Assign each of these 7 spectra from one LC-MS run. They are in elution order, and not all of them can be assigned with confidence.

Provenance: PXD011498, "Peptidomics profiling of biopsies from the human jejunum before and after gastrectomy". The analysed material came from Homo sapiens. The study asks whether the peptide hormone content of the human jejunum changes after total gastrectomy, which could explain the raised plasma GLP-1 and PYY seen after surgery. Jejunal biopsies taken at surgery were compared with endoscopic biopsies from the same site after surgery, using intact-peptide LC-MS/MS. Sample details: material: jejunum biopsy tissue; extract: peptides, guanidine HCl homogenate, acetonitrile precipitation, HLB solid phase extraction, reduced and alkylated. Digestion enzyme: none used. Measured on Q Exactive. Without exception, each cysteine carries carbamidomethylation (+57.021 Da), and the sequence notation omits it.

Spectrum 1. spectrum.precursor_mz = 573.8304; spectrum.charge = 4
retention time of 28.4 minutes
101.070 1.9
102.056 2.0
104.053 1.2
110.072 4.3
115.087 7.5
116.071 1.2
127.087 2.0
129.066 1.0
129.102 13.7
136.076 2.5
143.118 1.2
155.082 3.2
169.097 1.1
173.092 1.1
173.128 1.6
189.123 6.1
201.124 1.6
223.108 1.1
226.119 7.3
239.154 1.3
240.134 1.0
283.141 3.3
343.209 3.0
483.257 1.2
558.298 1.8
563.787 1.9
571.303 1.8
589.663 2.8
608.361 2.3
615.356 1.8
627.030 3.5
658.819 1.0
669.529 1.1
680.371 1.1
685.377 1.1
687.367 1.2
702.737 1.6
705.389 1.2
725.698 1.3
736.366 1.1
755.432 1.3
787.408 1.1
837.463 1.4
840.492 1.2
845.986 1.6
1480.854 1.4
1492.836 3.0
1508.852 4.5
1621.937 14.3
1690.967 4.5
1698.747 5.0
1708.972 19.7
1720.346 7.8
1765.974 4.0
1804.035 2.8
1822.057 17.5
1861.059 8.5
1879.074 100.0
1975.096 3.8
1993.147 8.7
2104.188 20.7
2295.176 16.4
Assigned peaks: 189.123 y2+ +VA | 169.097 b2+ +AP | 1508.852 b13+ | 1621.937 b14+ +I | 1708.972 b15+ +S | 1822.057 b16+ +L | 1879.074 b17+ +G | 627.030 b17+++ | 2104.188 b19+ +PQ | 1765.974 y16-NH3+ | 1690.967 b15-H2O+ | 845.986 b15-H2O++ | 1804.035 b16-H2O+ | 1861.059 b17-H2O+ | 1480.854 a13+ | 127.087 int GP-CO | 155.082 int GP | 173.128 int IS-CO | 201.124 int IS | 226.119 int PQ | 283.141 int GPQ | 101.070 imm Q | 102.056 imm E
Proposed peptides:
  APRKGKEKKEEQVISLGPQVA (0.90)

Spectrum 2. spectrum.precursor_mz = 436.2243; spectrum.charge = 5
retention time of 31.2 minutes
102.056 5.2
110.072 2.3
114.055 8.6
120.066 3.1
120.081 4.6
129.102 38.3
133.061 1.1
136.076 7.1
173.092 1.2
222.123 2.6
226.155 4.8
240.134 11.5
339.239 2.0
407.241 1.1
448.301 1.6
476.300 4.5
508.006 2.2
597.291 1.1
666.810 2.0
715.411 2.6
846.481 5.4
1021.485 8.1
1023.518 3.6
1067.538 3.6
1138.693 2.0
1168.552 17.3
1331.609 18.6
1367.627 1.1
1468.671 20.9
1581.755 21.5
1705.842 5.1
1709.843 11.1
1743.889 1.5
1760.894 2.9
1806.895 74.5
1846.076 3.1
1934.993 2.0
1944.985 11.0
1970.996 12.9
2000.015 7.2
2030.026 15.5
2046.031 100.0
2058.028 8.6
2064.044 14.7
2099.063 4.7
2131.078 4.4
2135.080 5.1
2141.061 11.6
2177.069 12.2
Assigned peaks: 120.066 y1+ +T | 1021.485 y9+ | 1168.552 y10+ +F | 1331.609 y11+ +Y | 1468.671 y12+ +H | 1581.755 y13+ +L | 1709.843 y14+ +K | 1806.895 y15+ +P | 1934.993 y16+ +K | 2064.044 y17+ +E | 114.055 b1+ +(+42.01)-A | 846.481 b7+ | 1970.996 b16+ | 2058.028 b17+ +S | 102.056 y1-H2O+ | 2046.031 y17-H2O+ | 1023.518 y17-H2O++ | 2030.026 a17+ | 226.155 int KP | 339.239 int PKL | 476.300 int PKLH | 110.072 imm H | 120.081 imm F | 136.076 imm Y
Proposed peptides:
  (+42.01)-AEKPKLHYFNARGRMEST (0.99)

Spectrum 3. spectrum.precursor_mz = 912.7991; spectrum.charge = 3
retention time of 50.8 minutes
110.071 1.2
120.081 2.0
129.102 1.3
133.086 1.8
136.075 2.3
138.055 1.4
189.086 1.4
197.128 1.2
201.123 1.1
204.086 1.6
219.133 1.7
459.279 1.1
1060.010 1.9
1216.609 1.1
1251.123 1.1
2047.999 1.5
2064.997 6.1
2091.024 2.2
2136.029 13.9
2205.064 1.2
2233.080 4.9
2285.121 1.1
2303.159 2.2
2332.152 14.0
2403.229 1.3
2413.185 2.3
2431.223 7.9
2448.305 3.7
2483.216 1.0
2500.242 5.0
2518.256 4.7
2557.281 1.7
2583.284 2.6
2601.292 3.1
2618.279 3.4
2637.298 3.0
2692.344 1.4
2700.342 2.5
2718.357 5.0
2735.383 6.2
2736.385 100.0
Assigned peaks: 219.133 y2+ +TV | 2448.305 y22+ | 2064.997 b17+ | 2136.029 b18+ +A | 2233.080 b19+ +P | 2332.152 b20+ +V | 2431.223 b21+ +V | 2518.256 b22+ +S | 201.123 y2-H2O+ | 1060.010 b18-NH3++ | 2500.242 b22-H2O+ | 1251.123 b22-NH3++ | 2601.292 b23-H2O+ | 2403.229 a21+ | 2736.385 p+ | 110.071 imm H | 120.081 imm F
Proposed peptides:
  (+42.01)-MDFSRRSFHRSLSSSLQAPVVSTV (0.90)

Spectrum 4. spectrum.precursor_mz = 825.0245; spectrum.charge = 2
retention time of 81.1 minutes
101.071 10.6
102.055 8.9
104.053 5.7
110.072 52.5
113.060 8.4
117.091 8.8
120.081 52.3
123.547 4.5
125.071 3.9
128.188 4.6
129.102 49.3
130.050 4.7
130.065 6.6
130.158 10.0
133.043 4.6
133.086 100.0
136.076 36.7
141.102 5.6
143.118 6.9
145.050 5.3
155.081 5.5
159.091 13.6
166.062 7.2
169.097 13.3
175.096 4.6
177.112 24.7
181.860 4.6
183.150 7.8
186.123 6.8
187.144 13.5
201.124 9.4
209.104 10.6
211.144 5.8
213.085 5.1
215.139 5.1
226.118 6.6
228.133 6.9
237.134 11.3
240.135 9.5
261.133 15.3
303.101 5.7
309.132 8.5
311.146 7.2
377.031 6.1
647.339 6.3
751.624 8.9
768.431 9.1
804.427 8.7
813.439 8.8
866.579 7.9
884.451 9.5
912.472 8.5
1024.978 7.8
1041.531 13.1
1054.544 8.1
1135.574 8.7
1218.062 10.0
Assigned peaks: no assignments
Proposed peptides: unidentified

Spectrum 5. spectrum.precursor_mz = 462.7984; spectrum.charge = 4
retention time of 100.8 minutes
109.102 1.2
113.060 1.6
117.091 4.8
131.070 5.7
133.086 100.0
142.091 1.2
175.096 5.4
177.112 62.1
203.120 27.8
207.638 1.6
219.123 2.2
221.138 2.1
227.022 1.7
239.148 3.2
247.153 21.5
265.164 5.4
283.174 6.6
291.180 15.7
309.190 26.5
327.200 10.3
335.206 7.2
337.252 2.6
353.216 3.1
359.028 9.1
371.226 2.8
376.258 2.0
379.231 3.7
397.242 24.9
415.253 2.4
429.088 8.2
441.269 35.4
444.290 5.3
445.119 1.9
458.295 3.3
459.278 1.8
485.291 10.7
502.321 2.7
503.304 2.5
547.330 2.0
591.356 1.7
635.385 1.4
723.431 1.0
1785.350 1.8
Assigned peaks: no assignments
Proposed peptides: none found

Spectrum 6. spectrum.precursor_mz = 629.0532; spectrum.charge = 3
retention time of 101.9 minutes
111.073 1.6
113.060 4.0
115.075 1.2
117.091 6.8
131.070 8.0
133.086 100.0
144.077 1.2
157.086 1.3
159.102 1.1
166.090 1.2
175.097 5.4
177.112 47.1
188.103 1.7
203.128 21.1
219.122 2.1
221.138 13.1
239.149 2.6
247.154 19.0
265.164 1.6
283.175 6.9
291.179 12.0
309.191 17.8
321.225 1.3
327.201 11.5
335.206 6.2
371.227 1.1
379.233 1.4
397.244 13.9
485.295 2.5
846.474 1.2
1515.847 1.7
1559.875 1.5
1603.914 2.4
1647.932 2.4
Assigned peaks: no assignments
Proposed peptides: not identified

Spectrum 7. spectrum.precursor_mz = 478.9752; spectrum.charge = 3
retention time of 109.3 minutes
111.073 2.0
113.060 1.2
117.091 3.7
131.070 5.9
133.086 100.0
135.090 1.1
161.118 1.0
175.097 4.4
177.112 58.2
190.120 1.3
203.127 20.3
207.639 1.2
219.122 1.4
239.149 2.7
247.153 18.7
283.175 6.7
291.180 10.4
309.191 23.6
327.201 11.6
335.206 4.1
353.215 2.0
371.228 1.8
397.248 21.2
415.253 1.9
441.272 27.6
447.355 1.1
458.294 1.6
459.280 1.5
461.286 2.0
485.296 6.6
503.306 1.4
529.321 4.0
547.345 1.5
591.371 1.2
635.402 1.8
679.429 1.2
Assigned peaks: no assignments
Proposed peptides: none found